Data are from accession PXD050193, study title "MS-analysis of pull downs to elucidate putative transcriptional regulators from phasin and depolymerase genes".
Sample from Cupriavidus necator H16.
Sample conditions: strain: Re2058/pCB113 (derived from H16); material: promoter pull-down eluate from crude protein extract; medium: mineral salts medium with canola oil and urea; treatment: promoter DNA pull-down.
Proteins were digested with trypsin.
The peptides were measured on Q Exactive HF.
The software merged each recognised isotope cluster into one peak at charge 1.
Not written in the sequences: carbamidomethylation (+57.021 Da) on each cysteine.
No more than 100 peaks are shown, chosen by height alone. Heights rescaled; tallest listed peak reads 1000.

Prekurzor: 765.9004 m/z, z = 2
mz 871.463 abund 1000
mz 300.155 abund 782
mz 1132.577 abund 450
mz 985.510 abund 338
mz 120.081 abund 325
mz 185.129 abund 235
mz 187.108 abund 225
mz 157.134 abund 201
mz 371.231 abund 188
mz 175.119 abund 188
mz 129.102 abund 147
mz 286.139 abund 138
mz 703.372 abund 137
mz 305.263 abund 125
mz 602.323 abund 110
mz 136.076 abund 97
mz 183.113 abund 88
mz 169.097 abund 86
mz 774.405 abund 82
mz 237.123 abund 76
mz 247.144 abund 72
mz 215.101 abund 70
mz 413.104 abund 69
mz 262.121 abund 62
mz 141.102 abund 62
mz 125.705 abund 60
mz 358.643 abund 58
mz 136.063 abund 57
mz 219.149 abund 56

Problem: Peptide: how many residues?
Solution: Number of residues: 15.

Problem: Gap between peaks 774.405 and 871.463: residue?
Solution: Difference 97.058, in line with proline (P) (residue mass 97.053).

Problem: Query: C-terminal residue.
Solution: The residue is arginine (R).

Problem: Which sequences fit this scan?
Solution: LADVFNPATGEVAAR [near certain]

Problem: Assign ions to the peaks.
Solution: 120.081 is F immonium, 141.102 is internal PA-CO, 157.134 is a2, 169.097 is internal PA, 175.119 is y1, 185.129 is b2, 187.108 is internal DV-CO, 215.101 is internal DV, 219.149 is internal VF-CO, 247.144 is internal VF, 262.121 is internal FN, 286.139 is internal ADV, 300.155 is b3, 602.323 is y6, 703.372 is y7, 774.405 is y8, 871.463 is y9, 985.510 is y10, 1132.577 is y11